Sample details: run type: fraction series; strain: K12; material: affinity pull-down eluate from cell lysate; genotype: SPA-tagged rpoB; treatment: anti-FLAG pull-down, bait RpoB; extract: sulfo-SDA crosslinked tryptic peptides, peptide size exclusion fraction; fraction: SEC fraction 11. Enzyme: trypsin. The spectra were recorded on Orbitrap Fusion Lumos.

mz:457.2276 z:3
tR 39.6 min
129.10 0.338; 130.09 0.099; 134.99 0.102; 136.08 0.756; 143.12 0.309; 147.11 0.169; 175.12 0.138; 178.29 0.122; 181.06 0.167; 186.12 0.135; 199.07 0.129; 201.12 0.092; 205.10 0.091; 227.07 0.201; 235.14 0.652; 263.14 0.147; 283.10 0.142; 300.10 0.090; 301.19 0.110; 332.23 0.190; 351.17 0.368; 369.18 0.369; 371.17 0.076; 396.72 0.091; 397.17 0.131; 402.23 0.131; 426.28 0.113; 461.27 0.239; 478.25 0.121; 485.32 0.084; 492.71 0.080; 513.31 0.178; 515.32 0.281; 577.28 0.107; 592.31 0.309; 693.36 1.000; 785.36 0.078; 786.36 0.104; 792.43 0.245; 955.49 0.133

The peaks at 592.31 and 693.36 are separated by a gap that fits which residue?
For a gap of 101.05, the match is threonine (T), with residue mass 101.05.

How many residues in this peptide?
Length: 12 residues.

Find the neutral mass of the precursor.
1368.661 Da. Working: subtract the proton mass 1.00728 from the m/z, then multiply by 3.

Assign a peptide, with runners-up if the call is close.
EDGIYVTMEGKK
Reliability: firm

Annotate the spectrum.
693.36 (y6) | 136.08 (imm Y) | 235.14 (int(YV-CO)) | 129.10 (y1-H2O) | 592.31 (y5) | 792.43 (y7) | 461.27 (y4) | 227.07 (b2-H2O) | 332.23 (y3) | 147.11 (y1) | 263.14 (int(YV)) | 186.12 (int(GK)) | 955.49 (y8) | 397.17 (b4-H2O) | 478.25 (y8++) | 130.09 (y1-NH3) | 201.12 (int(VT)) | 396.72 (y7++)

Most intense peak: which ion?
The signal at m/z 693.36 corresponds to y6, namely the last 6 residues (TMEGKK), charge 1+.

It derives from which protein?
Dihydrolipoyl dehydrogenase (lpdA, P0A9P2), residues 245 to 256.

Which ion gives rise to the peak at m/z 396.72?
m/z 396.72 is y7++: the last 7 residues (VTMEGKK), charge 2+.

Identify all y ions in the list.
y1, y3, y4, y5, y6, y7 and y8.